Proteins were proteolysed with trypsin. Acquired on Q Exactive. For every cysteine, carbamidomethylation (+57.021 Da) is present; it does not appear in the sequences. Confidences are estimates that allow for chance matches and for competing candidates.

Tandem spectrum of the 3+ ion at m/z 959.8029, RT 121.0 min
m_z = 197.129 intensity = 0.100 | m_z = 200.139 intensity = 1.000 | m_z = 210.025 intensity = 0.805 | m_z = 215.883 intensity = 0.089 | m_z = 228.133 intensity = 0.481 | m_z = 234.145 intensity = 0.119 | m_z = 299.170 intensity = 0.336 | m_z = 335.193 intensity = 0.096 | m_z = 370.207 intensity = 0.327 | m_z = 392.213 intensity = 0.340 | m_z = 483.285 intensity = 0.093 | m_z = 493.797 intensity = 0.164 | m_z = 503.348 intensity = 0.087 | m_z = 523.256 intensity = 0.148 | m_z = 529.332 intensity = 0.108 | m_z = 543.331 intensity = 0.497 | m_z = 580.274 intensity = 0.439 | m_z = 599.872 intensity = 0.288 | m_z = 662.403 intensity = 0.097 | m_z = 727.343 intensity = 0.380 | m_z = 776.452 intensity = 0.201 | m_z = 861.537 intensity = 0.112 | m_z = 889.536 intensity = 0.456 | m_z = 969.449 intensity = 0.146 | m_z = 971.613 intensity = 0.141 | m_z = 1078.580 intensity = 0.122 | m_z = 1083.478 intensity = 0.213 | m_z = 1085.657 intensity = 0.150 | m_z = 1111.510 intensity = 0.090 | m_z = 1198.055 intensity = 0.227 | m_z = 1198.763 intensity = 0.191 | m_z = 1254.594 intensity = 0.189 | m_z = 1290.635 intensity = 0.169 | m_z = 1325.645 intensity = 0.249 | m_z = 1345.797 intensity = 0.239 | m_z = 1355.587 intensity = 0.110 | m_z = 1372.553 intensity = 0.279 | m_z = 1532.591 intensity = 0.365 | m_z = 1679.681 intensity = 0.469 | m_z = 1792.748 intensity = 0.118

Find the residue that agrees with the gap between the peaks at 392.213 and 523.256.
The two peaks differ by 131.043; this matches methionine (M), residue mass 131.040.

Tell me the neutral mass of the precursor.
The neutral mass is 2876.387 Da, from (m/z − 1.00728) × 3.

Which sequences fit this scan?
NIAAIHRIPVIFCCENNQFGMGTSK (very high)

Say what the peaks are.
234.145 is y2+, 335.193 is y3+, 392.213 is y4+, 523.256 is y5+, 580.274 is y6+, 727.343 is y7+, 969.449 is y9+, 1083.478 is y10+, 1372.553 is y12+, 1532.591 is y13+, 1679.681 is y14+, 1792.748 is y15+, 1198.055 is y20++, 1254.594 is y21++, 1325.645 is y23++, 228.133 is b2+, 299.170 is b3+, 370.207 is b4+, 483.285 is b5+, 776.452 is b7+, 889.536 is b8+, 493.797 is b9++, 1085.657 is b10+, 543.331 is b10++, 599.872 is b11++, 1345.797 is b12+, 200.139 is a2+, 861.537 is a8+, 197.129 is int PV

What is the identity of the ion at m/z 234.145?
The peak at m/z 234.145 is y2+: the last 2 residues (SK), charge 1+.